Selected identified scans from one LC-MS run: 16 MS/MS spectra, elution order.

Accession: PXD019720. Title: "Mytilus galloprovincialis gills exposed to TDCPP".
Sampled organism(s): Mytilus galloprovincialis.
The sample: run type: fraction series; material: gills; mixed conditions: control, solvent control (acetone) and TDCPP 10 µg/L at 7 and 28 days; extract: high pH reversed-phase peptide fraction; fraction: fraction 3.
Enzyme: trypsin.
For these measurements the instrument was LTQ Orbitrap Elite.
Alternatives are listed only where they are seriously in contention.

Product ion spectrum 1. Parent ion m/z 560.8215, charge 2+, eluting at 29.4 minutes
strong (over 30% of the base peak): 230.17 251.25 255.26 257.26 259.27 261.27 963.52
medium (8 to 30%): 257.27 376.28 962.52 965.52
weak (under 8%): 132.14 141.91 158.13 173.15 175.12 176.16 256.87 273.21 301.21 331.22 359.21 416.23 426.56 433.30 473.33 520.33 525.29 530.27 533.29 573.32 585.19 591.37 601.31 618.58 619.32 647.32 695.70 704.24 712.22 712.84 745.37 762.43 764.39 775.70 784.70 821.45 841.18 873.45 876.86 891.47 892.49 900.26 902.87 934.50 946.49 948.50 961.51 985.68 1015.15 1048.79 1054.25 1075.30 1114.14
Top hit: [+229.1629]-EGNASGK[+229.1629]
Assignment confidence: high, 90%
What each peak is: 230.17 [cleaved tag] | 331.22 [a1] | 359.21 [b1] | 376.28 [y1] | 416.23 [b2] | 433.30 [y2] | 520.33 [y3] | 530.27 [b3] | 573.32 [a4] | 591.37 [y4] | 601.31 [b4] | 745.37 [b6] | 762.43 [y6]

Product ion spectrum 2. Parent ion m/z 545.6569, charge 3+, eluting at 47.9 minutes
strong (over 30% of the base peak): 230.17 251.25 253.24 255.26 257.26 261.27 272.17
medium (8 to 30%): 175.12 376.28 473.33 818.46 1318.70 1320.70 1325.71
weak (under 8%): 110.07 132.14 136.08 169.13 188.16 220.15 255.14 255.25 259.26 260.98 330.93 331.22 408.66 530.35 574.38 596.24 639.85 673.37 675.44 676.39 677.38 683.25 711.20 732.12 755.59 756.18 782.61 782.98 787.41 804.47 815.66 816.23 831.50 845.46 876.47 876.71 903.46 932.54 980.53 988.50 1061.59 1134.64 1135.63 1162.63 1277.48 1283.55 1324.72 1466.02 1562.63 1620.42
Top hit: [+229.1629]-EK[+229.1629]DTETPK[+229.1629]
Assignment confidence: high, 90%
What each peak is: 230.17 [cleaved tag] | 331.22 [a1] | 376.28 [y1] | 473.33 [y2] | 574.38 [y3] | 804.47 [y5] | 831.50 [b3] | 932.54 [b4] | 1061.59 [b5] | 1134.64 [a6] | 1162.63 [b6]

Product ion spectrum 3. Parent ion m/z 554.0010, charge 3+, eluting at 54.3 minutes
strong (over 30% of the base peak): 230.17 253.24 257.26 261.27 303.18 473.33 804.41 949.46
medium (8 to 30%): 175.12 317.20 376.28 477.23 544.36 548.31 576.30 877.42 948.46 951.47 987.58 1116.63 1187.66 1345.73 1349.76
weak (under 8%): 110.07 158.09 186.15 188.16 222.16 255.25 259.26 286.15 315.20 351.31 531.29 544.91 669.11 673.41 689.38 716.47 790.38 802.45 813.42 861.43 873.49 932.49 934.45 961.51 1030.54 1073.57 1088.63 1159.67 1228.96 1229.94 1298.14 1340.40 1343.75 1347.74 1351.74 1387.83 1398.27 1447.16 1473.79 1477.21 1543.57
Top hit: [+229.1629]-K[+229.1629]EAAEEAPK[+229.1629]
Assignment confidence: high, 90%
What each peak is: 230.17 [cleaved tag] | 376.28 [y1] | 473.33 [y2] | 544.36 [y3] | 673.41 [y4] | 716.47 [b2] | 802.45 [y5] | 873.49 [y6] | 987.58 [b5] | 1073.57 [y8] | 1088.63 [a6] | 1116.63 [b6] | 1159.67 [a7] | 1187.66 [b7]

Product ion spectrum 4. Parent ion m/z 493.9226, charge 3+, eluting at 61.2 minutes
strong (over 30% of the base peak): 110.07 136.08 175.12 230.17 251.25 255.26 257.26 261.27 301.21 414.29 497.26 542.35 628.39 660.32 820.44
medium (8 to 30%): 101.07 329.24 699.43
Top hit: [+229.1629]-ALQYDYGHQR
Assignment confidence: very high, 99%
What each peak is: 101.07 [imm. Q] | 110.07 [imm. H] | 136.08 [imm. Y] | 175.12 [y1] | 230.17 [cleaved tag] | 301.21 [b1] | 414.29 [b2] | 497.26 [y4] | 542.35 [b3] | 660.32 [y5] | 820.44 [b5]

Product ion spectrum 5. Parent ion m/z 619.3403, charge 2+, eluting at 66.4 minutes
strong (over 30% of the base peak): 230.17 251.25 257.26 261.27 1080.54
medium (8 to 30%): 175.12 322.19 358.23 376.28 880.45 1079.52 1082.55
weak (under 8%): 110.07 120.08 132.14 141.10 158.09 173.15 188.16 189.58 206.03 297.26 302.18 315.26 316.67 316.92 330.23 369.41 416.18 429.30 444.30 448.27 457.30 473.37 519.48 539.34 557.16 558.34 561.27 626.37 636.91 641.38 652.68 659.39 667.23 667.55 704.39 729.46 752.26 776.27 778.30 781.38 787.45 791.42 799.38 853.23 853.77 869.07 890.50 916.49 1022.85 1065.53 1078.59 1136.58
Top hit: [+229.1629]-QVTTQEFR
Assignment confidence: very high, 99%
What each peak is: 120.08 [imm. F] | 158.09 [y1-NH3] | 175.12 [y1] | 230.17 [cleaved tag] | 322.19 [y2] | 330.23 [a1] | 358.23 [b1] | 429.30 [a2] | 457.30 [b2] | 558.34 [b3] | 561.27 [y4-H2O] | 641.38 [b4-H2O] | 659.39 [b4] | 781.38 [y6] | 787.45 [b5] | 880.45 [y7] | 916.49 [b6]

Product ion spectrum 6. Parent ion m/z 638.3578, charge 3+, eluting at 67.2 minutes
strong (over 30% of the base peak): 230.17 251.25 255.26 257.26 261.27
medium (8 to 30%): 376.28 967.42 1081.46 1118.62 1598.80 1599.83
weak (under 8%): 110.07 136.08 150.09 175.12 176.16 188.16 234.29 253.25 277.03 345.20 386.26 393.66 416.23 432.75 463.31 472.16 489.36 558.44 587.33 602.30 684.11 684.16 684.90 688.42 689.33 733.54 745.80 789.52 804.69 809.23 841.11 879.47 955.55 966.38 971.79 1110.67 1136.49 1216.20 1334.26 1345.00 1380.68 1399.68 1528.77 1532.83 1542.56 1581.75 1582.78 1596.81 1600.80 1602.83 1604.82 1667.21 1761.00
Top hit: [+229.1629]-GEEGSYDNVK[+229.1629]K[+229.1629]
Assignment confidence: high, 90%
What each peak is: 136.08 [imm. Y] | 230.17 [cleaved tag] | 376.28 [y1] | 416.23 [b2] | 602.30 [b4] | 684.90 [y8^2] | 689.33 [b5] | 733.54 [y2] | 967.42 [b7] | 1081.46 [b8]

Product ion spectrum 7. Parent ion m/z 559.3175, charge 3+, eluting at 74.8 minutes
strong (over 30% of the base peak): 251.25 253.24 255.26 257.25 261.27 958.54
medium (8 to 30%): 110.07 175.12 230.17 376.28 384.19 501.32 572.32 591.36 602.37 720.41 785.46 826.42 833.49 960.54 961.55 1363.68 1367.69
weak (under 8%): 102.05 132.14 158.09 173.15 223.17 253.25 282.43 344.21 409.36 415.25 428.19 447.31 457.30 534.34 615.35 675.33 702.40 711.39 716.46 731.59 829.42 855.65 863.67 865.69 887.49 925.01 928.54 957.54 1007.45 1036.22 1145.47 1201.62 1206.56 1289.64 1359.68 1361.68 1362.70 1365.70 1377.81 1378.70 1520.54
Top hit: [+229.1629]-NLDRDIEGSAK[+229.1629]
Assignment confidence: very high, 99%
What each peak is: 102.05 [imm. E] | 230.17 [cleaved tag] | 344.21 [b1] | 376.28 [y1] | 447.31 [y2] | 457.30 [b2] | 534.34 [y3] | 572.32 [b3] | 591.36 [y4] | 702.40 [y5-H2O] | 711.39 [b4-NH3] | 720.41 [y5] | 826.42 [b5-NH3] | 833.49 [y6]

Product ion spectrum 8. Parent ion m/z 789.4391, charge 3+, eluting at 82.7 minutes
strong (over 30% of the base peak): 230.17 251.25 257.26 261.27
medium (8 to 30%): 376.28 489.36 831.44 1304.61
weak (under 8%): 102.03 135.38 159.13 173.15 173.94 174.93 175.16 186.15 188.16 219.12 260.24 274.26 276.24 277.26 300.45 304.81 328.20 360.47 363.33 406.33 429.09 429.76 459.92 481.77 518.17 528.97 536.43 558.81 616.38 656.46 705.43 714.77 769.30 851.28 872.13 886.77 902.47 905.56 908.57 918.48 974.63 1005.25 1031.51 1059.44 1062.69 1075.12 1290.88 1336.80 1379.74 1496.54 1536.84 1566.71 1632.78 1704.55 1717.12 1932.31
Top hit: [+42.0106]-ATGDSK[+229.1629]AESADK[+229.1629]SELK[+229.1629]
Assignment confidence: high, 90%
What each peak is: 230.17 [cleaved tag] | 376.28 [y1] | 489.36 [y2] | 705.43 [y4] | 831.44 [b6] | 902.47 [b7] | 1031.51 [b8] | 1062.69 [y5] | 1304.61 [b11]

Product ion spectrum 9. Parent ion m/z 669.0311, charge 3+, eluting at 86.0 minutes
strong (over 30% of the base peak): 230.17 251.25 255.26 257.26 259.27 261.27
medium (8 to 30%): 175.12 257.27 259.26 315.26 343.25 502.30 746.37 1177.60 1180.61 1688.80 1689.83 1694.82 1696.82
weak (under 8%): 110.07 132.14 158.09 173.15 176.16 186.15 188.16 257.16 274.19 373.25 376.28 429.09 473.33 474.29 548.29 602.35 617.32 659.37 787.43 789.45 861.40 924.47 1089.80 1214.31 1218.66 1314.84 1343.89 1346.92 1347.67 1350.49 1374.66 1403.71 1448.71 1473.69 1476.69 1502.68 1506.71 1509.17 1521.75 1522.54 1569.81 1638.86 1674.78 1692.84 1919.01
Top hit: [+229.1629]-LMQGQK[+229.1629]DEDEVVR
Assignment confidence: high, 90%
What each peak is: 158.09 [y1-NH3] | 175.12 [y1] | 230.17 [cleaved tag] | 257.16 [y2-NH3] | 274.19 [y2] | 315.26 [a1] | 343.25 [b1] | 373.25 [y3] | 474.29 [b2] | 502.30 [y4] | 602.35 [b3] | 617.32 [y5] | 659.37 [b4] | 746.37 [y6] | 787.43 [b5] | 861.40 [y7] | 1218.66 [y8]

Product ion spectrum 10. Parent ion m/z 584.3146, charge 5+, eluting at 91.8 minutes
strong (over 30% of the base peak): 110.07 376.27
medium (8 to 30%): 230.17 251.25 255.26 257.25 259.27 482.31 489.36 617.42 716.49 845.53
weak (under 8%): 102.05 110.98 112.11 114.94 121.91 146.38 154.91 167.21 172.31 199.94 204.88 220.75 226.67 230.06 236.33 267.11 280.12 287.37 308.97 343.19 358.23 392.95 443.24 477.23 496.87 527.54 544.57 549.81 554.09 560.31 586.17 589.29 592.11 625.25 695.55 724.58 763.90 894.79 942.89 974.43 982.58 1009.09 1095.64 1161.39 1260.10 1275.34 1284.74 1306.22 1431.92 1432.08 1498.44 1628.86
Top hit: [+229.1629]-EMK[+229.1629]DHLDEEVNHHEVQIK[+229.1629]
Assignment confidence: high, 90%
What each peak is: 102.05 [imm. E] | 110.07 [imm. H] | 230.17 [cleaved tag] | 267.11 [internal HE] | 376.27 [y1] | 443.24 [b7^3] | 489.36 [y2] | 617.42 [y3] | 716.49 [y4] | 845.53 [y5] | 982.58 [y6]

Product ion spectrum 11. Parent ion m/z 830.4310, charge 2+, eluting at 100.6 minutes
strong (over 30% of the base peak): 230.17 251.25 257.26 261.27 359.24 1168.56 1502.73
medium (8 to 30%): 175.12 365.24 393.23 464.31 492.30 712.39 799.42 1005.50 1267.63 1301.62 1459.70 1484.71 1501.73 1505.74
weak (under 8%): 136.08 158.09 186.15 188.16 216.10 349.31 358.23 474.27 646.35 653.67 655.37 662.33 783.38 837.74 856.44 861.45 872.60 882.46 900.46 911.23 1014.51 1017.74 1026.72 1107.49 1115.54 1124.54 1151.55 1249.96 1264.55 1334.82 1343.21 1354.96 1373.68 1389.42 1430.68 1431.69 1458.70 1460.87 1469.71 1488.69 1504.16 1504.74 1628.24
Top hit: [+229.1629]-YVYGSTNTADALR
Assignment confidence: very high, 99%
What each peak is: 136.08 [imm. Y] | 158.09 [y1-NH3] | 175.12 [y1] | 216.10 [internal TN] | 230.17 [cleaved tag] | 359.24 [y3] | 365.24 [a1] | 393.23 [b1] | 464.31 [a2] | 474.27 [y4] | 492.30 [b2] | 646.35 [y6] | 655.37 [b3] | 712.39 [b4] | 799.42 [b5] | 861.45 [y8] | 882.46 [b6-H2O] | 900.46 [b6] | 1005.50 [y10] | 1014.51 [b7] | 1168.56 [y11] | 1267.63 [y12] | 1301.62 [b10]

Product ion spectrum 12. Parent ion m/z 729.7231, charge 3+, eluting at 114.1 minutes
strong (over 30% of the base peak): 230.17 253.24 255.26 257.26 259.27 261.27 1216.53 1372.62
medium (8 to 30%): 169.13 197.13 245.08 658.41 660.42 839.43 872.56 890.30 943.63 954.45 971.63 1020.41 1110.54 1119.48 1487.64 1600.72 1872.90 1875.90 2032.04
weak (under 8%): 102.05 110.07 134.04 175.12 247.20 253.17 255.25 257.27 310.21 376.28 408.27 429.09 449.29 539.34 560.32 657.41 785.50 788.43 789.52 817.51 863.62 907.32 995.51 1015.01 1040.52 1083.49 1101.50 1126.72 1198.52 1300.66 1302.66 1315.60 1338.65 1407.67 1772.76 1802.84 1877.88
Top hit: [+229.1629]-K[+229.1629]LDGVPVIREEDDED
Assignment confidence: very high, 99%
What each peak is: 102.05 [imm. E] | 134.04 [y1] | 230.17 [cleaved tag] | 245.08 [y2-H2O] | 310.21 [internal PVI] | 408.27 [b3^2] | 872.56 [b4] | 890.30 [y7-NH3] | 907.32 [y7] | 943.63 [a5] | 971.63 [b5] | 1020.41 [y8] | 1119.48 [y9] | 1198.52 [y10-H2O] | 1216.53 [y10] | 1315.60 [y11] | 1372.62 [y12] | 1487.64 [y13] | 1600.72 [y14]

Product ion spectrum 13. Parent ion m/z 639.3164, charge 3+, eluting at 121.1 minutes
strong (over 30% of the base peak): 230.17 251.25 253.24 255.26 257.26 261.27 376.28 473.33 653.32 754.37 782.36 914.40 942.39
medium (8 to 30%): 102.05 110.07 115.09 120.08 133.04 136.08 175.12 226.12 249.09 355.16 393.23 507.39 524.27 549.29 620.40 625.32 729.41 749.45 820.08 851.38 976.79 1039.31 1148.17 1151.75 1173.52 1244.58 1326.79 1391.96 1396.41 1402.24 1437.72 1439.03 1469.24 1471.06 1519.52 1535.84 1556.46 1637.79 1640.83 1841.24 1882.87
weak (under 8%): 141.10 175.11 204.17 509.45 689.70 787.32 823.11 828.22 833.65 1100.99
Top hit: [+229.1629]-YMEEC[+57.0215]PQEFPK[+229.1629]
Assignment confidence: very high, 99%
What each peak is: 102.05 [imm. E] | 120.08 [imm. F] | 133.04 [imm. C(cam)] | 136.08 [imm. Y] | 230.17 [cleaved tag] | 355.16 [internal PQE] | 376.28 [y1] | 393.23 [b1] | 473.33 [y2] | 524.27 [b2] | 620.40 [y3] | 625.32 [a3] | 653.32 [b3] | 749.45 [y4] | 754.37 [a4] | 782.36 [b4] | 914.40 [a5] | 942.39 [b5]

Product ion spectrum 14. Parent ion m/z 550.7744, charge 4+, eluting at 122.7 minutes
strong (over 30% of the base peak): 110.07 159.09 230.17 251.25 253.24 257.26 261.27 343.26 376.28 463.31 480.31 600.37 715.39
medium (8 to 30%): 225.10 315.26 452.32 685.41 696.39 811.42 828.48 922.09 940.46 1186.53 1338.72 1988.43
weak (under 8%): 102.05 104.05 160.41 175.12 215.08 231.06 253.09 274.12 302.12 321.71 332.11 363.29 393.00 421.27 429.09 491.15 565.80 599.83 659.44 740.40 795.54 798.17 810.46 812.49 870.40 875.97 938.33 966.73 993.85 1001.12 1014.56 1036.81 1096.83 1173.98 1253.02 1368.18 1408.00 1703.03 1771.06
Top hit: [+229.1629]-LHTDDEMDWLDHSK[+229.1629]
Assignment confidence: very high, 99%
What each peak is: 102.05 [imm. E] | 104.05 [imm. M] | 110.07 [imm. H] | 159.09 [imm. W] | 225.10 [internal HS] | 230.17 [cleaved tag] | 231.06 [internal DD] | 253.09 [internal DH] | 274.12 [internal DW-CO] | 302.12 [internal DW] | 315.26 [a1] | 332.11 [internal TDD] | 343.26 [b1] | 376.28 [y1] | 452.32 [a2] | 463.31 [y2] | 480.31 [b2] | 491.15 [internal DDEM] | 600.37 [y3] | 696.39 [b4] | 715.39 [y4] | 810.46 [y5-H2O] | 811.42 [b5] | 828.48 [y5] | 940.46 [b6] | 1014.56 [y6] | 1186.53 [b8]

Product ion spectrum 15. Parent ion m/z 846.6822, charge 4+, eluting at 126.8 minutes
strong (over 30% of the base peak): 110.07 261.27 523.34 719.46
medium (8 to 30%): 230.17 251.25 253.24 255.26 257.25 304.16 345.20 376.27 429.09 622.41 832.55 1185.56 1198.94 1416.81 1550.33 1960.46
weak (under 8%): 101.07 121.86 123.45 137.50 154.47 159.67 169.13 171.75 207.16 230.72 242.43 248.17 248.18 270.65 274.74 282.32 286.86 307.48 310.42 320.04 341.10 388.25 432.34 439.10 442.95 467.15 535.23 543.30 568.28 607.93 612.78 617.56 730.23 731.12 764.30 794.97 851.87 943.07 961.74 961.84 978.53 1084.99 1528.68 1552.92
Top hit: [+229.1629]-DQRDPTQDIEIEQQHC[+57.0215]GGNTLPVFK[+229.1629]
Assignment confidence: high, 90%
What each peak is: 101.07 [imm. Q] | 110.07 [imm. H] | 230.17 [cleaved tag] | 345.20 [b1] | 376.27 [y1] | 523.34 [y2] | 622.41 [y3] | 719.46 [y4] | 832.55 [y5] | 1185.56 [b8]

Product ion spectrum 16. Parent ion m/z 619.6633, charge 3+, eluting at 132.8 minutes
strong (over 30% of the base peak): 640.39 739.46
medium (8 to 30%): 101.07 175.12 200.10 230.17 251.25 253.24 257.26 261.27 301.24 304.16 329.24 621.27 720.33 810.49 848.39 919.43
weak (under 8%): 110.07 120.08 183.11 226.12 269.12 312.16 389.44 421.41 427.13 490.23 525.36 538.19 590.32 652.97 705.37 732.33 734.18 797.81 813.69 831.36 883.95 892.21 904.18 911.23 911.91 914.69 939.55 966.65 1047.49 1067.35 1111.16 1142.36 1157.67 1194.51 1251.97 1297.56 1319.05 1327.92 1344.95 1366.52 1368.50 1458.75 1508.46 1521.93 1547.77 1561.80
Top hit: [+229.1629]-VPVDVAQAQVMADER
Assignment confidence: very high, 99%
What each peak is: 101.07 [imm. Q] | 175.12 [y1] | 200.10 [internal AQ] | 230.17 [cleaved tag] | 301.24 [a1] | 304.16 [y2] | 312.16 [internal PVD] | 329.24 [b1] | 490.23 [y4] | 525.36 [b3] | 621.27 [y5] | 640.39 [b4] | 720.33 [y6] | 739.46 [b5] | 810.49 [b6] | 831.36 [y7-NH3] | 848.39 [y7] | 919.43 [y8] | 1047.49 [y9]